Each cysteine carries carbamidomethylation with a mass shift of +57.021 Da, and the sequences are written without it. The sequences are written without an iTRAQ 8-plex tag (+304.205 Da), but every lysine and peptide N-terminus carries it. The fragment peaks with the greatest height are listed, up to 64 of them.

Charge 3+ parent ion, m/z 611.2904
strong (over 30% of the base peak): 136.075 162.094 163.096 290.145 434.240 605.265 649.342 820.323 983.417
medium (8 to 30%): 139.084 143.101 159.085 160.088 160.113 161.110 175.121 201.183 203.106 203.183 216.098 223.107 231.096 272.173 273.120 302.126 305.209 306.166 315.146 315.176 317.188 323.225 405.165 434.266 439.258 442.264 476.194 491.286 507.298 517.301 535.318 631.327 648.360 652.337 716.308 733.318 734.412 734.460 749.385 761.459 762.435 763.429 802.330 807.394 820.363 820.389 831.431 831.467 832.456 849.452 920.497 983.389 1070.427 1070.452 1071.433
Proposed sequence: ETNISYSQEADDR (near certain, 99%)
Monoisotopic mass: 1830.8539 Da; Mass error: -2.4 ppm; Backbone bonds with an ion: 7 of 12; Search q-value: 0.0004; Organism: Felis catus; Measured neutral mass: 1830.849 Da; Residues the ladder does not order: E1-N3, Y6-S7, Q8-A10
Annotated peaks: 649.342 b(3) | 136.075 immonium Y | 290.145 y(2) | 983.417 y(8) | 631.327 b(3)-18 | 175.121 y(1) | 733.318 y(6) | 517.301 b(2)-18 | 849.452 b(5) | 273.120 y(2)-17 | 507.298 a(2) | 831.467 b(5)-18 | 762.435 b(4) | 802.330 y(7)-18 | 405.165 y(3) | 1070.427 y(9) | 305.209 intact tag

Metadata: In terms of species, the sample is from Felis catus. Sample details: time: 7 days post-infection. Proteolysis: trypsin. Spectrometer: TripleTOF 5600.